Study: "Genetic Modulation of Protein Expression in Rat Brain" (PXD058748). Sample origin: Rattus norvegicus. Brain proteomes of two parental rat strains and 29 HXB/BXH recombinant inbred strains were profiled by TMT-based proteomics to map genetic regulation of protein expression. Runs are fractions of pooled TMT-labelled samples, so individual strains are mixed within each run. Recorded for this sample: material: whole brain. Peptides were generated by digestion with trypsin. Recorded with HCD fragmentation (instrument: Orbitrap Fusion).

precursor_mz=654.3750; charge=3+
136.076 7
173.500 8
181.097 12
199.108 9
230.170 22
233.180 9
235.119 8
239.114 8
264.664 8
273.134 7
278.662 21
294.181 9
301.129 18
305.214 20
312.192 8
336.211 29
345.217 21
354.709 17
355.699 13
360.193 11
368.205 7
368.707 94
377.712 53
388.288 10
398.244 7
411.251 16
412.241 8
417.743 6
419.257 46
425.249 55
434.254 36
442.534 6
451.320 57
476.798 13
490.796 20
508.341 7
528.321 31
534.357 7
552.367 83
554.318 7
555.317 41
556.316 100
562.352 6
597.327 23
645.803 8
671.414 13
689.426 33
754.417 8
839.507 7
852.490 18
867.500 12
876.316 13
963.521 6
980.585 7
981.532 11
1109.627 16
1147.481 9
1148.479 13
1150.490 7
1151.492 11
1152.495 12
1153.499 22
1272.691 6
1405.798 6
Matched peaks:
451.320	y1 +K[TMTpro]
552.367	y2 +T
689.426	y3 +H
345.217	y3²⁺
852.490	y4 +Y
981.532	y5 +E
1405.798	y9
419.257	b1 +[TMTpro]-N
556.316	b2 +H
278.662	b2²⁺
754.417	b4 +PT
377.712	b4²⁺
867.500	b5 +L
434.254	b5²⁺
980.585	b6 +I
490.796	b6²⁺
1109.627	b7 +E
555.317	b7²⁺
1272.691	b8 +Y
534.357	y2-H2O
671.414	y3-H2O
336.211	y3-H2O²⁺
417.743	y4-H2O²⁺
963.521	y5-H2O
368.707	b4-H2O²⁺
425.249	b5-H2O²⁺
528.321	a2
839.507	a5
181.097	int PT-H2O
199.108	int PT
235.119	int HP
239.114	int HT
273.134	int YH-CO
294.181	int PTL-H2O
301.129	int YH
312.192	int PTL
554.318	int PTLIE
136.076	Y immonium
305.214	cleaved tag
Peptide call: [TMTpro]-NHPTLIEYHTK[TMTpro] - confident, 99%
Modified residues: a TMTpro tag on the N-terminus and a TMTpro tag on K11 | Elemental formula: C77[13C]14H143N19[15N]4O24 | Theoretical neutral mass: 1960.1027 Da | Error: +0.2 ppm | Share of listed intensity explained: 77% | Bond coverage: 9 of 10 | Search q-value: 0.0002 | Protein: Apolipoprotein A-I (Apoa1, P04639) | Protein positions: 202-212 | Species: Rattus norvegicus | Observed mass: 1960.103 Da